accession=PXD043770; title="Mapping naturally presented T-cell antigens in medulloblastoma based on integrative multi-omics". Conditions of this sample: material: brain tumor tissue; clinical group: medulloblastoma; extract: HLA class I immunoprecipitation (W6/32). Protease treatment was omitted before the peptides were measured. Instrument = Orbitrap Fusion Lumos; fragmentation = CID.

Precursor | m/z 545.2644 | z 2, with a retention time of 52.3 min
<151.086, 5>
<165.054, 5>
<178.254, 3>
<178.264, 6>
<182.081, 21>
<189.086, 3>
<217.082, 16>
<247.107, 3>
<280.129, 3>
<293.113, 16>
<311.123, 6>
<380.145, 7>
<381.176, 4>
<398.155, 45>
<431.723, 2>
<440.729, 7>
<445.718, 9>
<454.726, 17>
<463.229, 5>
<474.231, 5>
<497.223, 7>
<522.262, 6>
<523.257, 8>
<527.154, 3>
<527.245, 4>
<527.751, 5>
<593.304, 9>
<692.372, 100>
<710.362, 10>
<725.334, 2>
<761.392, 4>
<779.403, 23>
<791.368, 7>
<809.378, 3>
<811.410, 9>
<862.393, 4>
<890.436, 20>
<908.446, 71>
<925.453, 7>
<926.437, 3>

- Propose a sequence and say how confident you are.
  1. NIHDLVSEY	99%

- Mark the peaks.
  y1 = 182.081, internal-SE-CO = 189.086, internal-SE = 217.082, y2-H2O = 293.113, y2 = 311.123, y3-H2O = 380.145, y3 = 398.155, b8-H2O++ = 445.718, b8++ = 454.726, y4 = 497.223, b5 = 593.304, b6 = 692.372, y6 = 725.334, b7-H2O = 761.392, b7 = 779.403, y7 = 862.393, b8-H2O = 890.436, b8 = 908.446

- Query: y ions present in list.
  y1, y2, y3, y4, y6 and y7.

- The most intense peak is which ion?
  Identity of m/z 692.372: b6 - the first 6 residues (NIHDLV), charge 1+.